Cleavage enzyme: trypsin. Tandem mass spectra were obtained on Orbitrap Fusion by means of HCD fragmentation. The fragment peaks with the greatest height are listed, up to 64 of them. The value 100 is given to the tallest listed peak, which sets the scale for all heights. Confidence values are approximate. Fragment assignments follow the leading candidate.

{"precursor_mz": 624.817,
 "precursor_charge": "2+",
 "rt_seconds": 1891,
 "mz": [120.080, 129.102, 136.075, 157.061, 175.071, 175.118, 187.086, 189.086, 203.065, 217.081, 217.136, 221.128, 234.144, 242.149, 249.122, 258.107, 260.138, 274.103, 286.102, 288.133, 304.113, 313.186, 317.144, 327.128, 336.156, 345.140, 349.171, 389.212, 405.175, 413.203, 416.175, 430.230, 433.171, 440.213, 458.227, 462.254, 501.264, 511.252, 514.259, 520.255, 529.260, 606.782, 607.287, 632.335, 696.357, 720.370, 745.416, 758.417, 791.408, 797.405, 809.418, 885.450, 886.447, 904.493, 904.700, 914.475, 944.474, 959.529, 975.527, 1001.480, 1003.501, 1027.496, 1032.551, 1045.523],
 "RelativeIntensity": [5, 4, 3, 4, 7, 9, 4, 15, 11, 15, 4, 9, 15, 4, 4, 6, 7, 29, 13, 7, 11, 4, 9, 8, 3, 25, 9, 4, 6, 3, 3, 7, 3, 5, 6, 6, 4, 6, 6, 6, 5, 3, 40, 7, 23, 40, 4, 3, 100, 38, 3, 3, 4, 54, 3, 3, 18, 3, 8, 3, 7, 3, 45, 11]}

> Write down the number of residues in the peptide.
12 residues long.

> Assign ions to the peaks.
175.118  y1
189.086  a2
217.081  b2
242.149  int(GAI)
258.107  int(EGA)
274.103  b3
313.186  int(GAIA)
317.144  a4
327.128  b4-18
345.140  b4
389.212  y3
430.230  a5
433.171  int(SMVD)
440.213  b5-18
458.227  b5
501.264  a6
511.252  b6-18
520.255  y4
529.260  b6
607.287  y5
720.370  y6
791.408  y7
904.493  y8
975.527  y9
1032.551  y10

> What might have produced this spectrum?
SEGAIALSMVDR
How sure: confident
Alternative assignments: none close

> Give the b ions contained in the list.
b2, b3, b4, b5 and b6.

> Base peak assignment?
The signal at m/z 791.408 is annotated y7: the last 7 residues (ALSMVDR), charge 1+.

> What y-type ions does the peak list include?
y1, y3, y4, y5, y6, y7, y8, y9 and y10.